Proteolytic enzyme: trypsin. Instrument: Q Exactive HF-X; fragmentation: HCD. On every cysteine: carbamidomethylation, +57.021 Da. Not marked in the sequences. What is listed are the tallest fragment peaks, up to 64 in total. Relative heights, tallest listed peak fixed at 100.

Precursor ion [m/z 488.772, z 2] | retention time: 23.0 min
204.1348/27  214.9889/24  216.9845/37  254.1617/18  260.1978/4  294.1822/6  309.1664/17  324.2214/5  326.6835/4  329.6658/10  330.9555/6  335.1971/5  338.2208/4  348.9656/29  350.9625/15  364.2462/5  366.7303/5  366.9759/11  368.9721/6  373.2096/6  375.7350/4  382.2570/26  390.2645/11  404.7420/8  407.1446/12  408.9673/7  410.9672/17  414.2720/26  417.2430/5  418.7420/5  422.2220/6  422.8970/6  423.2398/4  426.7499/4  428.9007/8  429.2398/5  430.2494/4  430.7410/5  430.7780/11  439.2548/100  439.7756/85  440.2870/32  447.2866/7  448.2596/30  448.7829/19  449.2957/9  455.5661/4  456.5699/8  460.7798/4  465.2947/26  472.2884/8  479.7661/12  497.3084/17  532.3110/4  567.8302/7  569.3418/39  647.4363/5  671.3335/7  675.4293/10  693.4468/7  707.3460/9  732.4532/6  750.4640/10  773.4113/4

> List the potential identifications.
1. RPKT(+79.97)PLGK (99%)

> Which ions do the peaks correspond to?
204.13: y2 | 382.26: b3 | 465.29: b4-H3PO4 | 414.27: y4 | 254.16: b2 | 497.31: y5-H3PO4 | 479.77: precursor-H2O^2 | 675.43: b6-H3PO4 | 732.45: b7-H3PO4 | 364.25: b3-H2O | 366.73: b7-H3PO4^2 | 338.22: b6-H3PO4^2 | 773.41: b6

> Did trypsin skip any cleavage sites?
Uncut after K3; total 1.

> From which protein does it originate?
Proliferation marker protein Ki-67 (MKI67, P46013), residues 2120 to 2127.